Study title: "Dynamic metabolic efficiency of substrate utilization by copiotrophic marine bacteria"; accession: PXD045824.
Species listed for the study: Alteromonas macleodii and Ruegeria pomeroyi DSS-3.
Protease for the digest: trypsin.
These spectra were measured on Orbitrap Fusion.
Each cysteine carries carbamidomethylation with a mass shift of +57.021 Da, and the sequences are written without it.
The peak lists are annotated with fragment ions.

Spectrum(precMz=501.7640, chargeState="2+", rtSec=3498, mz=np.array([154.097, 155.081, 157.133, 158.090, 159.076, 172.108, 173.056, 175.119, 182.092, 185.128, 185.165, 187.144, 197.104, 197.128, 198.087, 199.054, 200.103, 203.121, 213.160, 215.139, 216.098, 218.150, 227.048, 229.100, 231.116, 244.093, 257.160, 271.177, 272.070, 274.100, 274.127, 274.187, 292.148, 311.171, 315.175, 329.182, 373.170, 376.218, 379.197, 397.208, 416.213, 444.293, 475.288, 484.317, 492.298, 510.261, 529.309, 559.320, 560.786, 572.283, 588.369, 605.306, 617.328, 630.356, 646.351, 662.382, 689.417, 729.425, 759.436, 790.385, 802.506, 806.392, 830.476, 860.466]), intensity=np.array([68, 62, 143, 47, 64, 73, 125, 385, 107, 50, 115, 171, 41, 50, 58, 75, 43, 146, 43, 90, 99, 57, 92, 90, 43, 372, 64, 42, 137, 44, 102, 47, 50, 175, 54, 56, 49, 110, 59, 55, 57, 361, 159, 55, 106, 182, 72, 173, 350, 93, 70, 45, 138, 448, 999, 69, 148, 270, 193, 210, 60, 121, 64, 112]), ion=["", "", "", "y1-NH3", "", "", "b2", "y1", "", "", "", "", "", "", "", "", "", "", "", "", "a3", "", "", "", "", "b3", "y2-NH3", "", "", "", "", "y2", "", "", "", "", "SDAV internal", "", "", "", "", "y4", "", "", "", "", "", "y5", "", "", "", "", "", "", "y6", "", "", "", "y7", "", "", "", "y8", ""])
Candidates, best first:
1. GDAISDAVVR, probability 0.99
Molecular formula: C41H71N13O16 | Precursor error: -0.7 ppm | Bond coverage: 7 of 9 | Protein match: S-adenosylmethionine:tRNA ribosyltransferase-isomerase (queA, Q5LRA3) | Precursor neutral mass: 1001.513 Da | Order taken from the database: G1-D2, A7-V8